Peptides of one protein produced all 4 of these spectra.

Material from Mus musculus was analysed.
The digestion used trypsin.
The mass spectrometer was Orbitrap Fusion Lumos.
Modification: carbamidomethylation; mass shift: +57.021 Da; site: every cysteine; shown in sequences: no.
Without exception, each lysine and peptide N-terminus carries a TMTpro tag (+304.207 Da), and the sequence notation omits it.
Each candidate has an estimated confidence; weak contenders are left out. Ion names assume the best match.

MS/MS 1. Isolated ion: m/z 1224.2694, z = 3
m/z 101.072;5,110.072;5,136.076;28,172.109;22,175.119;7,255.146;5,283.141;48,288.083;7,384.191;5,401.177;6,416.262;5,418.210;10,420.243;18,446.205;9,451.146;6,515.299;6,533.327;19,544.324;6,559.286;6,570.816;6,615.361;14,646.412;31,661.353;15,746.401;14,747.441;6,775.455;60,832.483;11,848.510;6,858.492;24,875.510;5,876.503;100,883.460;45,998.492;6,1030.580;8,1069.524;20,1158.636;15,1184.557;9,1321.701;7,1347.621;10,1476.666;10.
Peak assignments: 101.07 is Q immonium, 110.07 is H immonium, 136.08 is Y immonium, 175.12 is y1, 283.14 is internal PGQ, 384.19 is internal TPGQ, 416.26 is y3, 420.24 is b1, 446.21 is internal PGQY, 533.33 is b2, 544.32 is y4, 559.29 is internal PGQYL, 615.36 is y5, 646.41 is b3, 746.40 is y6, 775.46 is b4, 848.51 is a5, 858.49 is b5-H2O, 876.50 is b5, 883.46 is y7, 998.49 is y8, 1030.58 is b7, 1069.52 is y9, 1158.64 is b8, 1184.56 is y10, 1321.70 is b9, 1347.62 is y11, 1476.67 is y12
Leading candidate: DLLETPGQYLVYNGDLVEYDADHMAQLQR
Assignment confidence: 0.90

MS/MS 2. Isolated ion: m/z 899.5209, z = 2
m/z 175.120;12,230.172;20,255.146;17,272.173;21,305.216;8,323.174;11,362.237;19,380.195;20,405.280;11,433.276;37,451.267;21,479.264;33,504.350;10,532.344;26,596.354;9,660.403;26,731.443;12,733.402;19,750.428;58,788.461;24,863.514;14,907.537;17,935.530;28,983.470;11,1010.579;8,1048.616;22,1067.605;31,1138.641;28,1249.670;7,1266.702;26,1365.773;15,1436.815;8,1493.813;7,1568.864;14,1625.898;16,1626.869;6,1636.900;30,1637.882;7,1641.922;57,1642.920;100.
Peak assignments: 175.12 is y1, 255.15 is y2-NH3, 272.17 is y2, 305.22 is whole tag, 323.17 is internal PGPA, 362.24 is b1, 380.20 is internal PGPAG, 405.28 is a2, 433.28 is b2, 479.26 is internal PGPAGV, 504.35 is a3, 532.34 is b3, 596.35 is y6, 660.40 is b4, 731.44 is b5, 733.40 is y8-NH3, 750.43 is y8, 788.46 is b6, 863.51 is y9, 907.54 is a7, 935.53 is b7, 1010.58 is y10, 1048.62 is b8, 1067.61 is y11, 1138.64 is y12, 1249.67 is y13-NH3, 1266.70 is y13, 1365.77 is y14, 1436.82 is y15
Leading candidate: GAVQAGFLPGPAGVPR
Assignment confidence: 0.99

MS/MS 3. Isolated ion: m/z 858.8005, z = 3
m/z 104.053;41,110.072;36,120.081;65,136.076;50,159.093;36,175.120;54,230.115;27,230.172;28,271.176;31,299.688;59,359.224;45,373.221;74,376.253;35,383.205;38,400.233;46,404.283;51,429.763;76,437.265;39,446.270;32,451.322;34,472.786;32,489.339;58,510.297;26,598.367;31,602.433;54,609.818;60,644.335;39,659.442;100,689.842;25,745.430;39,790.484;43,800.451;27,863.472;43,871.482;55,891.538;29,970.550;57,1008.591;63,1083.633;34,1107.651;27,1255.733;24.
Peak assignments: 104.05 is M immonium, 110.07 is H immonium, 120.08 is F immonium, 159.09 is W immonium, 175.12 is y1, 271.18 is b2 2+, 299.69 is b3 2+, 373.22 is b4 2+, 383.21 is y3-NH3, 400.23 is y3, 404.28 is b1, 429.76 is b5 2+, 598.37 is b3, 609.82 is b8 2+, 689.84 is b9 2+, 745.43 is b4, 800.45 is y6, 871.48 is y7, 970.55 is y8, 1083.63 is y9
Leading candidate: VHGFLMNDCLLVATWLPQR
Assignment confidence: 0.99

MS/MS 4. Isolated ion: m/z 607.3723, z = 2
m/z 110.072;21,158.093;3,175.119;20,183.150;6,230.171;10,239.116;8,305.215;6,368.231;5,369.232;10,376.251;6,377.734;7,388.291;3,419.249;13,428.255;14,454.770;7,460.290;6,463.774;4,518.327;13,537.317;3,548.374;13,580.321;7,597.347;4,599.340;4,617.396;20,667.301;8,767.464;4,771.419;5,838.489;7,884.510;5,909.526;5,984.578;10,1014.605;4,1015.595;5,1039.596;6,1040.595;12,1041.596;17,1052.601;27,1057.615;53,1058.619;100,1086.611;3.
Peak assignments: 110.07 is H immonium, 158.09 is y1-NH3, 175.12 is y1, 305.22 is whole tag, 376.25 is b1, 377.73 is b5 2+, 419.25 is b6-H2O 2+, 428.26 is b6 2+, 454.77 is b7-H2O 2+, 460.29 is y4, 463.77 is b7 2+, 518.33 is b3, 580.32 is y5-NH3, 597.35 is y5, 617.40 is b4, 767.46 is y7, 838.49 is y8
Leading candidate: AAAVHTAIR
Assignment confidence: 0.99

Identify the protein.
Exocyst complex component 8 (Exoc8, Q6PGF7).

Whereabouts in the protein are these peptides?
GAVQAGFLPGPAGVPR (124-139), DLLETPGQYLVYNGDLVEYDADHMAQLQR (165-193), VHGFLMNDCLLVATWLPQR (194-212), AAAVHTAIR (427-435).

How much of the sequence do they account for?
In residues: 73 of 716, or 10%.